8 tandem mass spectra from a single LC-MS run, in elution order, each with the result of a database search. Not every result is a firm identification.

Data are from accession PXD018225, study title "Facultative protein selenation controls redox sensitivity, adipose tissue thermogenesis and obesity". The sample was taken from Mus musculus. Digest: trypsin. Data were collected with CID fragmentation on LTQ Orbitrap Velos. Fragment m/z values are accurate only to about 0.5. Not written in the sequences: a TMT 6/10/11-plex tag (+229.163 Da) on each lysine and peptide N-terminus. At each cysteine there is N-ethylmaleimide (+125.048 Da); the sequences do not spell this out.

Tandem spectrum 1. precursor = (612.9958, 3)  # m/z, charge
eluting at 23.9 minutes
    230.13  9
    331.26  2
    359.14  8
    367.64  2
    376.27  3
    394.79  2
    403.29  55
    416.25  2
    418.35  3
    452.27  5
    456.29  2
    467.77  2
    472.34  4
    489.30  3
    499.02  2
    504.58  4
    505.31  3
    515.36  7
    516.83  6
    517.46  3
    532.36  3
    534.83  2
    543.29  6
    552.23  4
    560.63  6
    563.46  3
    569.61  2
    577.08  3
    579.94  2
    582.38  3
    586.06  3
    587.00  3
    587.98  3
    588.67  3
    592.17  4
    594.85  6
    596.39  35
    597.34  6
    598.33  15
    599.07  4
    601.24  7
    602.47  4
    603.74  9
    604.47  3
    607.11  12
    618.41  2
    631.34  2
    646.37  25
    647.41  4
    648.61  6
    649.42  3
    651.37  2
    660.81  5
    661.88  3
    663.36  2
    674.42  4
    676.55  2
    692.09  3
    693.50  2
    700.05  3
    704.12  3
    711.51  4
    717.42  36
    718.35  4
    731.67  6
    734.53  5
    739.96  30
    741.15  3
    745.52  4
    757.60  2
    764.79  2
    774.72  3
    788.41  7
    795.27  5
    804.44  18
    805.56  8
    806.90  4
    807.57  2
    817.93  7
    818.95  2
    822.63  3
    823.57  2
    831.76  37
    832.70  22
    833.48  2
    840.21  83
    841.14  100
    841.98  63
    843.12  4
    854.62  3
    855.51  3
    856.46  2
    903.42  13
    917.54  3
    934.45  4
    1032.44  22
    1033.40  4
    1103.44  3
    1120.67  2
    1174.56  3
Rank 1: EGTEAWEAAMKR (0.99)
Molecular formula: C74[13C]8H131N19[15N]2O24S
Theoretical neutral mass: 1835.9606 Da
Bonds covered: 10 of 11
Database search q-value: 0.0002
Ions assigned: 403.29 [y5(2+)] | 831.76 [b11(2+)] | 717.42 [b5] | 596.39 [y8(2+)] | 739.96 [y11(2+)] | 646.37 [b4] | 1032.44 [b7] | 903.42 [b6] | 607.11 [precursor-H2O(3+)] | 734.53 [y4] | 718.35 [b5 iso1] | 1033.40 [b7 iso1] | 647.41 [b4 iso1] | 934.45 [y6] | 1103.44 [b8] | 1174.56 [b9] | 532.36 [y2] | 489.30 [a3] | 1120.67 [y7] | 663.36 [y3] | 416.25 [b2]

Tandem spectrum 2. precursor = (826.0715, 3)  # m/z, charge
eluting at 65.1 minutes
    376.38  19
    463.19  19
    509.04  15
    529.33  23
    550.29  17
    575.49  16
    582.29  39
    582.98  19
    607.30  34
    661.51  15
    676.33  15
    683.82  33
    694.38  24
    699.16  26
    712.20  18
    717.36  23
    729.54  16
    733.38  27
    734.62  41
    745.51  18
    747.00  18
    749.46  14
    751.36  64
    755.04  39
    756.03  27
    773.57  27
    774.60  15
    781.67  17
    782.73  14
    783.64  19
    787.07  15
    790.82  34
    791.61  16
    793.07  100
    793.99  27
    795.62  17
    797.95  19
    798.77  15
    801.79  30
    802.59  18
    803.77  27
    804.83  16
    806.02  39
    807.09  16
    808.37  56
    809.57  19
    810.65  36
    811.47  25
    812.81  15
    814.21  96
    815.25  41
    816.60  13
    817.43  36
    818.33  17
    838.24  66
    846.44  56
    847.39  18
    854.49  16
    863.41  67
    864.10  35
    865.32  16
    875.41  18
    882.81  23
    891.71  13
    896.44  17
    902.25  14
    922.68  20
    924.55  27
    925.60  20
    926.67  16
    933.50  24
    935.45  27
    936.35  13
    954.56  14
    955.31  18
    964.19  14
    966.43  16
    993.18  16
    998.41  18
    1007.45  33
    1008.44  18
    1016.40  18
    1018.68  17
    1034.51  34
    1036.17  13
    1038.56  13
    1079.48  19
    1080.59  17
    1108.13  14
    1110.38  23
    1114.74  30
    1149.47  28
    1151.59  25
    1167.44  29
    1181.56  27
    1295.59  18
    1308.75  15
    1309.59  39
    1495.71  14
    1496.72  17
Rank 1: LADFGLSTFQGGSQSGSGSGSGSR (0.99)
Molecular formula: C100[13C]4H163N30[15N]O39
Theoretical neutral mass: 2475.1829 Da
Bonds covered: 20 of 23
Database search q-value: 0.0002
Ions assigned: 863.41 [b15(2+)] | 838.24 [y10] | 751.36 [y9] | 846.44 [b6] | 1309.59 [b10] | 1034.51 [b8] | 607.30 [y7] | 1007.45 [b19(2+)] | 1167.44 [y14] | 1181.56 [b9] | 733.38 [b5] | 935.45 [b17(2+)] | 1151.59 [b23(2+)] | 933.50 [b7] | 694.38 [y8] | 1110.38 [y13] | 529.33 [b3] | 1079.48 [b21(2+)] | 463.19 [y5] | 847.39 [b6 iso1] | 1295.59 [y15] | 550.29 [y6] | 966.43 [y11] | 676.33 [b4] | 1108.13 [b22(2+)] | 964.19 [b18(2+)] | 1036.17 [b20(2+)]

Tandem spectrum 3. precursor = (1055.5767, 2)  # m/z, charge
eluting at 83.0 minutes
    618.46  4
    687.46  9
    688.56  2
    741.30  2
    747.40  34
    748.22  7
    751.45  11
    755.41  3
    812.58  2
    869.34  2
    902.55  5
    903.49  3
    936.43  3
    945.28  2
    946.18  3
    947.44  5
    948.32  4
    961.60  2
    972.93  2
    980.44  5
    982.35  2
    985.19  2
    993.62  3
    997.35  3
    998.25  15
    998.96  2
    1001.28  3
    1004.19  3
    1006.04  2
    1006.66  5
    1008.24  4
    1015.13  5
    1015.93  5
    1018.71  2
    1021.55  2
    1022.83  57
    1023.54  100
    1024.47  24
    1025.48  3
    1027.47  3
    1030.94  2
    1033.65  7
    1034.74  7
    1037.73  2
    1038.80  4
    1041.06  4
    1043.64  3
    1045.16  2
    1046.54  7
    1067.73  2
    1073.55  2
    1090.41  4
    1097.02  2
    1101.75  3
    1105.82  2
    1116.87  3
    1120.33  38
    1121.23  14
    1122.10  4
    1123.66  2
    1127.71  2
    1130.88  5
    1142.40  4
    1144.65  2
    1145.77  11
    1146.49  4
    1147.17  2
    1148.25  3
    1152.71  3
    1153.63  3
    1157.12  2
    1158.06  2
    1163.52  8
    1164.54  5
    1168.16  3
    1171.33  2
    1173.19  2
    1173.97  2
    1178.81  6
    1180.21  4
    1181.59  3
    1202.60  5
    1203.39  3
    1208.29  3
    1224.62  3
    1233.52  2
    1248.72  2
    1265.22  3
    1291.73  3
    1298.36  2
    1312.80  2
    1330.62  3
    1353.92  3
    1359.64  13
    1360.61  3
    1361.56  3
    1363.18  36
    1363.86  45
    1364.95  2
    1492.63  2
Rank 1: FAGLHFFNPVPM[Oxidation]MK (0.55); else FAGLHFFNPVPMM[Oxidation]K (0.35)
Too few site-determining ions to place the modification firmly.
Ions assigned, assuming the first: 1359.64 [b10] | 751.45 [y4] | 1163.52 [b8] | 947.44 [y6] | 1164.54 [b8 iso1] | 1146.49 [b8-NH3] | 948.32 [y6 iso1] | 755.41 [b5] | 1360.61 [b10 iso1] | 1492.63 [y10]

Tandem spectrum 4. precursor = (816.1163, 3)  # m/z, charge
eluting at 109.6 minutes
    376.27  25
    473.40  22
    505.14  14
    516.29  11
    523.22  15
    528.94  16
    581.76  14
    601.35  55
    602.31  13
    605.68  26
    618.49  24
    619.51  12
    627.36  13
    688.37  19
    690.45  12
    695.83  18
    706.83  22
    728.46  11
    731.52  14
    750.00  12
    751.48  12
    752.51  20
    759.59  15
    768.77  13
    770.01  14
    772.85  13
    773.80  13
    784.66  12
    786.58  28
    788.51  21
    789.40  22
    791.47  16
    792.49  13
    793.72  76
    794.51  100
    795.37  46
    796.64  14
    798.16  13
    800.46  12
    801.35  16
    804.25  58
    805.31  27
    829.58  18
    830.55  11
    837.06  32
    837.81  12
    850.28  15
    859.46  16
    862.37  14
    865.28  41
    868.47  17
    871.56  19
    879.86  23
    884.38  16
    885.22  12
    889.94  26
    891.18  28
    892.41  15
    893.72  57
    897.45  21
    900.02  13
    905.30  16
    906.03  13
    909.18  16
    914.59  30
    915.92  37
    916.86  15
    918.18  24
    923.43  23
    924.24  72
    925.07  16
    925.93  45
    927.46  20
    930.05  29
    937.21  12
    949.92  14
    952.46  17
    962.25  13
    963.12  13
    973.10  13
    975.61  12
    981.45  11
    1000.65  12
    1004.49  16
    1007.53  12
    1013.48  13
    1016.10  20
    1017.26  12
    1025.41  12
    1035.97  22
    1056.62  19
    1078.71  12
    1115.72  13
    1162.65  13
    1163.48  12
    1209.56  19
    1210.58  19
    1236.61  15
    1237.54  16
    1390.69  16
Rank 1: FVLSGANIMCPGLTSPGAK (0.90)
Molecular formula: C104[13C]8H182N24[15N]2O30S2
Theoretical neutral mass: 2445.3166 Da
Bonds covered: 8 of 18
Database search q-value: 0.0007
Ions assigned: 601.35 [y4] | 914.59 [b15-H2O(2+)] | 376.27 [y1] | 879.86 [b14(2+)] | 923.43 [b15(2+)] | 789.40 [y6] | 1035.97 [b18(2+) or y18(2+)] | 1056.62 [y9] | 688.37 [y5] | 829.58 [b13(2+)] | 695.83 [b10(2+)] | 1390.69 [b10] | 528.94 [y9(2+)] | 581.76 [b9(2+)] | 1162.65 [b9] | 772.85 [b12(2+)] | 602.31 [y4 iso1] | 1163.48 [b9 iso1] | 1000.65 [b17(2+)]

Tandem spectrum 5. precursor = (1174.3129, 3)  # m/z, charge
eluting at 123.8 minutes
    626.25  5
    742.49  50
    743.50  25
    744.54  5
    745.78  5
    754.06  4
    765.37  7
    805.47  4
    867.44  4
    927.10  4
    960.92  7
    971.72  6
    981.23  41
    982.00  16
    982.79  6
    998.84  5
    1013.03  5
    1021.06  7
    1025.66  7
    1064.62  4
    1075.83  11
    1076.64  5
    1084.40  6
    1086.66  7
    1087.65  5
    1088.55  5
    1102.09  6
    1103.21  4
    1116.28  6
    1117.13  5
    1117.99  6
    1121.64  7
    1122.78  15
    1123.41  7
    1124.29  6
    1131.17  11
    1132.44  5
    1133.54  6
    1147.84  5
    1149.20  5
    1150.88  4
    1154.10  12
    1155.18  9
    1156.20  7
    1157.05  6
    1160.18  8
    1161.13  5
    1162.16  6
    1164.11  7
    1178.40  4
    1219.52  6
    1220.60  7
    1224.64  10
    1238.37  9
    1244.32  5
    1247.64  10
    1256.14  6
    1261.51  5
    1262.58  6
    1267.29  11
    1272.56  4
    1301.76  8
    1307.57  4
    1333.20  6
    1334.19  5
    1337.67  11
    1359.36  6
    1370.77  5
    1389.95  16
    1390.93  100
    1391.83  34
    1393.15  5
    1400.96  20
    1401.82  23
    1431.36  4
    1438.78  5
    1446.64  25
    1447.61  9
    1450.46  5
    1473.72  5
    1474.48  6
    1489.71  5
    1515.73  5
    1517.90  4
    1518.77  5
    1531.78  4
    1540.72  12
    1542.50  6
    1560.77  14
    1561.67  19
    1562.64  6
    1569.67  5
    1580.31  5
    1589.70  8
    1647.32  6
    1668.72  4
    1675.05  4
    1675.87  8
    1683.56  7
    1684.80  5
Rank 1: DGSASGTTLLEALDCILPPTRPTDKPLR (0.90)
Molecular formula: C148[13C]8H260N38[15N]2O49S
Theoretical neutral mass: 3519.9013 Da
Bonds covered: 4 of 27
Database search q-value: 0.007
Ions assigned: 742.49 [y4] | 981.23 [y14(2+)] | 743.50 [y4 iso1] | 1560.77 [b14] | 1224.64 [b21-H2O(2+)] | 1261.51 [b11] | 805.47 [b7]

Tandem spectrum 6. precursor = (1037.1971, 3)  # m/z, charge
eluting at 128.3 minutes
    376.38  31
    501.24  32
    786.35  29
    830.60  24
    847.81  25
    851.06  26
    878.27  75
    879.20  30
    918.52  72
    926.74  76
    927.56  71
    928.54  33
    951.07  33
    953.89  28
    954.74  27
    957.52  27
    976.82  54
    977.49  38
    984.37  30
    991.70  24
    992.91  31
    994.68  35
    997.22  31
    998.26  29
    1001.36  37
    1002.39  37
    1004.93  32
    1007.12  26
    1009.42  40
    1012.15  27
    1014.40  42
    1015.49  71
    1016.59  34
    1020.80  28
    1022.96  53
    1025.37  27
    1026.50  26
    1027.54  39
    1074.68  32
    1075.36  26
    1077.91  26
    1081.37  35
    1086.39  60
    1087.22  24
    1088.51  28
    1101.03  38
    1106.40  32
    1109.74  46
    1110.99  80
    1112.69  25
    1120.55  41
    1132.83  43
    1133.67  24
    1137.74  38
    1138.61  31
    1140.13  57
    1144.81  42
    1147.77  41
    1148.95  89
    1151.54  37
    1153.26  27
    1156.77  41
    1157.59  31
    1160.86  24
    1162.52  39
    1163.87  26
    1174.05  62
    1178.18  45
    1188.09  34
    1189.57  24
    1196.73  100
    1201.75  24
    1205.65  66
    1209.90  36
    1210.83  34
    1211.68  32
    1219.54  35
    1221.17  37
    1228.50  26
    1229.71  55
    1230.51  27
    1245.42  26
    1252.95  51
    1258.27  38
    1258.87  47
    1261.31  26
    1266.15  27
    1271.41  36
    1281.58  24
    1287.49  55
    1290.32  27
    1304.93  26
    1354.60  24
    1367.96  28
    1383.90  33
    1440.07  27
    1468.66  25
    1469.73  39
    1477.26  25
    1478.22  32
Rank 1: NMITGTAPLDGCILVVAANDGPMPQTR (0.90)
Molecular formula: C130[13C]4H222N35[15N]O42S3
Theoretical neutral mass: 3108.5609 Da
Bonds covered: 9 of 26
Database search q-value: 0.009
Ions assigned: 878.27 [b14(2+)] | 918.52 [b7] | 1015.49 [y9 or b8] | 1086.39 [y10] | 1162.52 [b20(2+)] | 977.49 [b16(2+)] | 1383.90 [y26(2+)] | 501.24 [y4] | 786.35 [y7] | 1468.66 [y14] | 991.70 [y18(2+)] | 1087.22 [y10 iso1]

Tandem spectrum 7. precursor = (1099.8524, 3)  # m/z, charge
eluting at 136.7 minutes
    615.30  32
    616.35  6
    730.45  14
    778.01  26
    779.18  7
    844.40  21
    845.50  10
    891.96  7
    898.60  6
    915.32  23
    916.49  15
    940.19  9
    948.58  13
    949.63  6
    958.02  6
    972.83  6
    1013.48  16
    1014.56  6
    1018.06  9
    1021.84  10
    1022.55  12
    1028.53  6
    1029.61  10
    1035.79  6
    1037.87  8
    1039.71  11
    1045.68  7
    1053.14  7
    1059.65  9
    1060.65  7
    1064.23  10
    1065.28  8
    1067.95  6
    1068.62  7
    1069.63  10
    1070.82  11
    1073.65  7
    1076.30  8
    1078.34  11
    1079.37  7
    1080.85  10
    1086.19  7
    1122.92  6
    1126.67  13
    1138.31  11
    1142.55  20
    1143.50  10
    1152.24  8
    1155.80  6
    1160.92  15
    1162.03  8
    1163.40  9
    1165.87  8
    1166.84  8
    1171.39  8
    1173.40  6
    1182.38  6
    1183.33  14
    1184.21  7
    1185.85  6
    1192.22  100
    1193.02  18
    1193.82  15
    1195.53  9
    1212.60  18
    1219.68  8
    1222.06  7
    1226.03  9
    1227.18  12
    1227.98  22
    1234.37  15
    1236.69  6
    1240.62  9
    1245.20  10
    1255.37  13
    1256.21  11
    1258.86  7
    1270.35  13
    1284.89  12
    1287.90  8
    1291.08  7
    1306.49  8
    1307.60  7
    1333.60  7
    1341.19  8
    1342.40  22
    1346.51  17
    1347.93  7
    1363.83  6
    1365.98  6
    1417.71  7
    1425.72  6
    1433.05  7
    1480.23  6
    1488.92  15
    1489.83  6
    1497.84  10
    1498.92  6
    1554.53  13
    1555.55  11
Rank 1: SDFEENGSMDNVCLFLNLANDPTIER (0.90)
Molecular formula: C138[13C]4H218N35[15N]O50S2
Theoretical neutral mass: 3296.5168 Da
Bonds covered: 11 of 25
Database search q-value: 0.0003
Ions assigned: 1192.22 [b18(2+)] | 615.30 [y5] | 915.32 [y8] | 1342.40 [b21(2+)] | 844.40 [y7] | 1142.55 [y10] | 916.49 [y8 iso1] | 730.45 [y6] | 1126.67 [b17-H2O(2+)] | 948.58 [b14(2+)] | 1554.53 [b12] | 1284.89 [b20(2+)] | 1078.34 [b8-NH3 or b16(2+)] | 1555.55 [b12 iso1] | 1021.84 [b15(2+)] | 1143.50 [y10 iso1] | 1497.84 [b24(2+)] | 1069.63 [b16-H2O(2+)] | 845.50 [y7 iso1] | 891.96 [b13(2+)] | 1028.53 [y9] | 616.35 [y5 iso1]

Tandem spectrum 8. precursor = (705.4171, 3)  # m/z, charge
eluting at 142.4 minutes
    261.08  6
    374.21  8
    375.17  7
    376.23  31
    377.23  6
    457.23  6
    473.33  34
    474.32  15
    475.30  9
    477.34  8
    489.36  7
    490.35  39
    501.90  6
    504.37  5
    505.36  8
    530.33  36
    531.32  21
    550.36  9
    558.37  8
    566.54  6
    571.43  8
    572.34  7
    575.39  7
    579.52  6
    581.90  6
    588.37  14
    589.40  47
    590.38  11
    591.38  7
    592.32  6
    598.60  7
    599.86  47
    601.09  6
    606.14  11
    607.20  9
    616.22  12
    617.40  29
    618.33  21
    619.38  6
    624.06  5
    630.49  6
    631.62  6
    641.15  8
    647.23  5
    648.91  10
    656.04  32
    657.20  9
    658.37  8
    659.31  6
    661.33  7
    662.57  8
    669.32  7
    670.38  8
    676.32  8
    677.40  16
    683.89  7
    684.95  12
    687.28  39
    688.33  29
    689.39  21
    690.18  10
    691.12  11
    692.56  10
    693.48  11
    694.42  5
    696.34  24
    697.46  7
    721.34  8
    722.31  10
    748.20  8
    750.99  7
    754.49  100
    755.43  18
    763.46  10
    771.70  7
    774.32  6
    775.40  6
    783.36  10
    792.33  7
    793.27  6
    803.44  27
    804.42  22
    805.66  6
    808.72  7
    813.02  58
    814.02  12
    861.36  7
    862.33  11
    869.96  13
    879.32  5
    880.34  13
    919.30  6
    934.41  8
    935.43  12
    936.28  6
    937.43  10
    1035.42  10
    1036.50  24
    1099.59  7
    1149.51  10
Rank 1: VACITEQVLTLVNK (0.99)
Molecular formula: C89[13C]8H166N20[15N]2O27S
Theoretical neutral mass: 2113.2223 Da
Bonds covered: 7 of 13
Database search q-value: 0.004
Ions assigned: 754.49 [b11-H2O(2+)] | 813.02 [b12(2+)] | 589.40 [y3] | 599.86 [b8(2+)] | 687.28 [y10(2+)] | 490.35 [y2] | 656.04 [b9(2+)] | 376.23 [y1] | 803.44 [y5] | 869.96 [b13(2+)] | 590.38 [y3 iso1] | 763.46 [b11(2+)] | 550.36 [b7(2+)] | 1099.59 [b7] | 377.23 [y1 iso1]